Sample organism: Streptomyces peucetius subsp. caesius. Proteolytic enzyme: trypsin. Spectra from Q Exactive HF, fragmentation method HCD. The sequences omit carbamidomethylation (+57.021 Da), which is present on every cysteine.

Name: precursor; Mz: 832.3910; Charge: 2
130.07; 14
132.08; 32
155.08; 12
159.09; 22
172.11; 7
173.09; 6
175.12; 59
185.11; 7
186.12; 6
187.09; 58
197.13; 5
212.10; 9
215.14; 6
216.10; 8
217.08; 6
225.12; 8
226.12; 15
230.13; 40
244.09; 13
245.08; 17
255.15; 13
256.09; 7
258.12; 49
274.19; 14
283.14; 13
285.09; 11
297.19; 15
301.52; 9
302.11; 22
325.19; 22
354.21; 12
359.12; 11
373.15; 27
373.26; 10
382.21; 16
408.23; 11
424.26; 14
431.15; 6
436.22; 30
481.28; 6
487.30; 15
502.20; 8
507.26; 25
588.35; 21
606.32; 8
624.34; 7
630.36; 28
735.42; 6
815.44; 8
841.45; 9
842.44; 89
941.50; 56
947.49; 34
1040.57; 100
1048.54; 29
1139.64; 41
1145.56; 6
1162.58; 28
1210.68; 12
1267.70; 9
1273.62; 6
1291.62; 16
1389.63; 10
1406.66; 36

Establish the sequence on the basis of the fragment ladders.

The precursor ion at m/z 832.3910 carries charge 2+, so its neutral mass is 1662.767 Da.

y ladder (C-terminus first), start = water + proton (19.018):
y1 175.12: +156.10 = R
y2 274.19: +99.07 = V
y3 373.26: +99.07 = V
y4 487.30: +114.04 = N
y5 588.35: +101.05 = T
y6 735.42: +147.07 = F
y8 947.49: +212.07 = a gap consistent with D + P
y9 1048.54: +101.05 = T
y10 1162.58: +114.04 = N
y11 1291.62: +129.04 = E
y12 1406.66: +115.04 = D
Subtracting the last y ion from MH+: 257.11 = a gap consistent with A + W, or E + Q

b ladder, read from the N-terminal end, beginning with a proton (1.007):
b2 258.12: +257.11 = a gap consistent with A + W, or E + Q
b3 373.15: +115.03 = D
b4 502.20: +129.05 = E

That gives [257.11]DENT[212.07]FTNVVR; these steps do not settle the rest.

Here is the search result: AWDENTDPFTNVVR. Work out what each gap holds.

257.11: AW, 257.116 by calculation
212.07: DP, 212.080 by calculation
Peptide mass: 1662.764 Da (calculated).

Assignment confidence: 0.99
Fragment matches: y1 175.12, y2 274.19, y3 373.26, y4 487.30, y5 588.35, y6 735.42, y8 947.49, y9 1048.54, y10 1162.58, y11 1291.62, y12 1406.66, b2 258.12, b3 373.15, b4 502.20, y7-NH3 815.44, y7-NH3++ 408.23, y10-NH3 1145.56, y11-H2O 1273.62, y12-NH3 1389.63, a2 230.13, int DEN 359.12, imm. W 159.09
Likely co-fragmented peptide: ELGPGAVVVPDQIVDR (2+), giving b7 624.34, y5 630.36, y7 842.44, y8 941.50, y9 1040.57, y10 1139.64, y11 1210.68, y12 1267.70